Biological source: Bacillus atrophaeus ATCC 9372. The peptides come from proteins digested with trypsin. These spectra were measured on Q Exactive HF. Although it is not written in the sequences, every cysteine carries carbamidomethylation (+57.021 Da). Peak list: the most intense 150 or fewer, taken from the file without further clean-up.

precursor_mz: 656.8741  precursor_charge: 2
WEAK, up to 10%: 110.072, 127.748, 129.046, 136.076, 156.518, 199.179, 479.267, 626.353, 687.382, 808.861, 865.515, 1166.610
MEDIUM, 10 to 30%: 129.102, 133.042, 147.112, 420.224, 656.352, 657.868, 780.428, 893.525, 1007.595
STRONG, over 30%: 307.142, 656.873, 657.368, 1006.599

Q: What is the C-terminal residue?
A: Residue: lysine (K).

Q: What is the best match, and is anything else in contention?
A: ILERNPGLLCK - 0.99

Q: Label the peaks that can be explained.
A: {"129.102": "y1-H2O", "133.042": "imm(C(cam))", "147.112": "y1", "199.179": "a2", "307.142": "y2", "420.224": "y3", "479.267": "y8(2+)", "626.353": "b5", "656.873": "p(2+)", "687.382": "y6", "780.428": "b7", "865.515": "a8", "893.525": "b8", "1006.599": "b9", "1007.595": "b9+i", "1166.610": "b10"}

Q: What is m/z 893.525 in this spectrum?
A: The ion at m/z 893.525 is b8, corresponding to the first 8 residues (ILERNPGL), charge 1+.

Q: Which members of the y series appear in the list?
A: y1, y2, y3, y6 and y8.